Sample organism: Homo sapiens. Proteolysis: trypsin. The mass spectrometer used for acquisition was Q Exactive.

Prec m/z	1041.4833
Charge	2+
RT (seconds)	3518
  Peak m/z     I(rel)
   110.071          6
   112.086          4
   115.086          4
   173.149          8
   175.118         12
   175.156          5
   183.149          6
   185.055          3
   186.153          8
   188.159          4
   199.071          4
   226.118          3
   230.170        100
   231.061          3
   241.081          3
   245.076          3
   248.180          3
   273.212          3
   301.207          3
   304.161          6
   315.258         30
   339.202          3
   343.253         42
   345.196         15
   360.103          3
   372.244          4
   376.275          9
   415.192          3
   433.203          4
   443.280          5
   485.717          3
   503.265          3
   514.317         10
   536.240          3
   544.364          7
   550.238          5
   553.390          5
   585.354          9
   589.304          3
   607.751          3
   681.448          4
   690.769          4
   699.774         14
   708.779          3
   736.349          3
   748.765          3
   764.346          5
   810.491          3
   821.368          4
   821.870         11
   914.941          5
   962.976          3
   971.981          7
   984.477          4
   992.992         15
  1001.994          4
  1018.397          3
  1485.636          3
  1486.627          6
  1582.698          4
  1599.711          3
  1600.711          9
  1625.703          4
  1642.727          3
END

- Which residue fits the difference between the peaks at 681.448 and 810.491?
  Observed difference: 129.043. Matching residue: glutamate (E). Residue mass: 129.043.

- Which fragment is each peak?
    175.118 y1
  304.161 y2
  433.203 y3
  589.304 y4
  343.253 b1
  553.390 b3
  681.448 b4
  810.491 b5
  415.192 y3-H2O
  821.368 y13-H3PO4 2+
  315.258 a1
  339.202 int(PLQ)
  112.086 immonium R-NH3
  230.170 tag ion

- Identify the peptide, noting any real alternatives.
  [TMT6plex]-LPLQES[Phospho]EEEEREER
Confidence: 99%

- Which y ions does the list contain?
  y1, y2, y3 and y4.

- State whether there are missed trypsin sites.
  Total missed: 1 (after R11).

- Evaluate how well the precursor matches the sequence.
  Error in ppm: +0.2 (calculated m/z 1041.4831).